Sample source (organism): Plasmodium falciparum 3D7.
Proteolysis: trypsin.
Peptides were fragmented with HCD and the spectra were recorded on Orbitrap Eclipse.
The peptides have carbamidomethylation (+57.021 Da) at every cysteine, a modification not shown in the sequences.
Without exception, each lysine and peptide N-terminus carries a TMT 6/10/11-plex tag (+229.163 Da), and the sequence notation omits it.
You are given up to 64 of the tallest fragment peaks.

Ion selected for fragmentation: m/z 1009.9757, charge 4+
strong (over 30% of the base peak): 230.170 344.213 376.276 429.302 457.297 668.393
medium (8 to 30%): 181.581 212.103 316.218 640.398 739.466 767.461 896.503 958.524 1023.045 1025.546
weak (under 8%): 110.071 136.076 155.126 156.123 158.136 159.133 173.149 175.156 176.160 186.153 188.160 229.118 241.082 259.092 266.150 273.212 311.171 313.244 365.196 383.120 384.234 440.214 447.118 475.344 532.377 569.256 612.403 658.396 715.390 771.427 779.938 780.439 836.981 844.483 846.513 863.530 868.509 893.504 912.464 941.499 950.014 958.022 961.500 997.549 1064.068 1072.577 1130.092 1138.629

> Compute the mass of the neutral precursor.
From (m/z − 1.00728) × 4 we get 4035.874 Da.

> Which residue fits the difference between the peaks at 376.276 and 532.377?
Taking the difference yields 156.101, in agreement with arginine (R), residue mass 156.101.

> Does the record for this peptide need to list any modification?
Yes, the peptide carries phosphorylation on S10, oxidation on M11 and phosphorylation on S23.

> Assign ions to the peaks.
y1+ at 376.276, y2+ at 532.377, b1+ at 344.213, b2+ at 457.297, b4+ at 668.393, b5+ at 767.461, b6+ at 896.503, b7+ at 1025.546, b8+ at 1138.629, y5-H3PO4+ at 844.483, y6-H3PO4+ at 958.524, y7-H3PO4++ at 658.396, y9-H3PO4++ at 779.938, y11-H3PO4++ at 893.504, y12-H3PO4++ at 958.022, a1+ at 316.218, a2+ at 429.302, a4+ at 640.398, a5+ at 739.466, a6+ at 868.509, a7+ at 997.549, internal-PN at 212.103, internal-VE at 229.118, internal-EE-H2O at 241.082, internal-EE at 259.092, internal-PNV at 311.171, internal-PNVE at 440.214, internal-PNVEE at 569.256, internal-NEKN at 715.390, whole tag at 230.170, y9-H3PO4++ iso1 at 780.439

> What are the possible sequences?
NIPNVEEINS(+79.97)M(+15.99)DDVEENINEKNS(+79.97)NERK (confident)

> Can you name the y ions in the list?
y1 and y2.

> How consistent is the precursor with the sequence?
Against the calculated m/z of 1009.9758, the error is -0.1 ppm.

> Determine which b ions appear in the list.
b1, b2, b4, b5, b6, b7 and b8.

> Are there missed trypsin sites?
Count: 2. Location: after K21 and R26.